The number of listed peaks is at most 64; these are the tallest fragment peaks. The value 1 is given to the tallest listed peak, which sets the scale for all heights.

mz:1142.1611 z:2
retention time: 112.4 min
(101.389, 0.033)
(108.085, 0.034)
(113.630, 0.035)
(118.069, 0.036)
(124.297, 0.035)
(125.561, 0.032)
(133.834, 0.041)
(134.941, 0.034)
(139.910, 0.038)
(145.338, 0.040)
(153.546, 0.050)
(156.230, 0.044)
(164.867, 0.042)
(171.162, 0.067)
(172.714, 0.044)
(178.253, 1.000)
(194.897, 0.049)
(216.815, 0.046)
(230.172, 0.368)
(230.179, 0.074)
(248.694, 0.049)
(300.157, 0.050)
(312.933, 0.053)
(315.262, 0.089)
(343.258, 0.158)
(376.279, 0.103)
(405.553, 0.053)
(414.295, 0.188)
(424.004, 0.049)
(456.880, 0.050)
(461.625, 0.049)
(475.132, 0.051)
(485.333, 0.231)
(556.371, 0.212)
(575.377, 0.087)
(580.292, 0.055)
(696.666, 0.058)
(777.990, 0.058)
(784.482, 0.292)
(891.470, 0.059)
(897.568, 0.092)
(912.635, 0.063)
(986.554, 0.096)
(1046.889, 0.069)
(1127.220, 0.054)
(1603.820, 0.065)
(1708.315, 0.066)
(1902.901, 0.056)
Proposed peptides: {"[+229.1629]-IAAAIDIALSEPNEAGAAK[+229.1629]": "99%"}
Mods: a TMT 6/10/11-plex tag on the N-terminus and a TMT 6/10/11-plex tag on K19
Calculated monoisotopic mass: 2282.2888 Da
Precursor mass error: +8.3 ppm
Share of listed intensity explained: 42%
Bonds covered: 9 of 18
From protein: Serine hydroxymethyltransferase (glyA, B8FZ69)
Protein positions: 380-398
Taxon: Desulfitobacterium hafniense
Observed mass: 2282.308 Da
Stretches of unproven order: I5-D6, A8-E11, P12-A15, G16-A18
Peak labels:
tag ion	230.172
internal-AID	300.157
a1	315.262
b1	343.258
y1	376.279
b2	414.295
b3	485.333
b4	556.371
y4	575.377
b6	784.482
b7	897.568
y8	986.554

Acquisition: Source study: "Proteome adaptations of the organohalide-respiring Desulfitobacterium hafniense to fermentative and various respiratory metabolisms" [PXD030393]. Taxonomy: Desulfitobacterium hafniense DCB-2. Recorded for this sample: strain: DCB-2; material: cells; extract: OFF-Gel peptide fraction; fraction: 01. Proteolytic enzyme: trypsin. Instrument and fragmentation method: Orbitrap Fusion Lumos, HCD.